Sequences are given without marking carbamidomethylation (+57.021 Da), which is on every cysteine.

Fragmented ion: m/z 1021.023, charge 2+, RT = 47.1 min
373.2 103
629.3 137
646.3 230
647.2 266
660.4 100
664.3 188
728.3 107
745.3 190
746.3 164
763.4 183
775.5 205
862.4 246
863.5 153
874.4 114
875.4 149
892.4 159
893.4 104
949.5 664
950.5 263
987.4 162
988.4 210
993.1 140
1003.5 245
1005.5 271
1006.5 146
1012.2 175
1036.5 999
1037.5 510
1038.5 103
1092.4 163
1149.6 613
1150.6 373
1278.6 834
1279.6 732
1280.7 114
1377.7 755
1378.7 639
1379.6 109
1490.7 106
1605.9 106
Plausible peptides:
1. SYGENIVELSSSDSSLLLK [99%]
Explained intensity: 89% | Stretches of unproven order: S1-N5, S14-L16, L17-K19
Labelled peaks:
* 373.2 = y3
* 646.3 = b6-H2O
* 647.2 = b6-NH3
* 660.4 = y6
* 664.3 = b6
* 745.3 = b7-H2O
* 763.4 = b7
* 775.5 = y7
* 862.4 = y8
* 863.5 = y8 isotope
* 874.4 = b8-H2O
* 875.4 = b8-NH3
* 892.4 = b8
* 893.4 = b8 isotope
* 949.5 = y9
* 950.5 = y9 isotope
* 987.4 = b9-H2O
* 988.4 = b9-NH3
* 1005.5 = b9
* 1006.5 = b9 isotope
* 1012.2 = precursor-H2O++
* 1036.5 = y10
* 1037.5 = y10 isotope
* 1092.4 = b10
* 1149.6 = y11
* 1150.6 = y11 isotope
* 1278.6 = y12
* 1279.6 = y12 isotope
* 1377.7 = y13
* 1378.7 = y13 isotope
* 1490.7 = y14

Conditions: Sample details: run type: standard; material: synthetic tryptic peptide pool. Which instrument and fragmentation? Orbitrap Fusion ETD and CID. MS2 resolution: low (0.5 m/z tolerance). Source: synthetic peptides.